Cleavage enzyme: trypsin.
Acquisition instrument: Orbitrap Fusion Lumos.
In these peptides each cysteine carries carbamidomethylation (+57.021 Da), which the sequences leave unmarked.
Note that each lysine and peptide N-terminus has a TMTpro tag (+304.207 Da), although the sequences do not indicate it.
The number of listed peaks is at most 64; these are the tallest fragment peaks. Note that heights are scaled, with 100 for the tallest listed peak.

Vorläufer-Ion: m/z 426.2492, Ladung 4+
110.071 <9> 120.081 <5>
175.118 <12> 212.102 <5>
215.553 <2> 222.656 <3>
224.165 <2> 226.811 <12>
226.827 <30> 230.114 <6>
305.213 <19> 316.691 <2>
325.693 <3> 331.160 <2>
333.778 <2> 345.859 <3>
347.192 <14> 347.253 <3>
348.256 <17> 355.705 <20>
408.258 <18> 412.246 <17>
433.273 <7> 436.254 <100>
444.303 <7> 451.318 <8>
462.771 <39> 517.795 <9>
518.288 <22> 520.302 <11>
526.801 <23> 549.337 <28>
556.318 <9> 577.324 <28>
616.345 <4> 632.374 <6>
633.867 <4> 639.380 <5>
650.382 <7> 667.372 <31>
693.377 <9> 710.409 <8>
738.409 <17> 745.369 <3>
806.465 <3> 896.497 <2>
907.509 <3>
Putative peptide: MITQTLHELRR
Est. probability: 0.99
Modified residues: only the fixed ones
Theoretical neutral mass: 1700.9680 Da
Mass error: -0.2 ppm
Intensity explained: 72%
Bond coverage: 8 of 10
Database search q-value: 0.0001
Neutral mass: 1700.968 Da
Residues whose order the peaks leave open: H7-E8, L9-R10
Matched peaks: 110.071 imm H; 175.118 y1; 212.102 internal TQ-H2O; 222.656 y3^2; 230.114 internal TQ; 305.213 intact tag; 331.160 internal TQT; 347.192 y5-NH3^2; 355.705 y5^2; 408.258 a1; 412.246 y6^2; 436.254 b1; 444.303 y3; 462.771 y7^2; 517.795 y8-H2O^2; 518.288 y8-NH3^2; 526.801 y8^2; 549.337 b2; 556.318 y4-NH3; 577.324 y9^2; 632.374 b3-H2O; 633.867 y10^2; 650.382 b3; 693.377 y5-NH3; 710.409 y5; 806.465 y6-NH3; 907.509 y7-NH3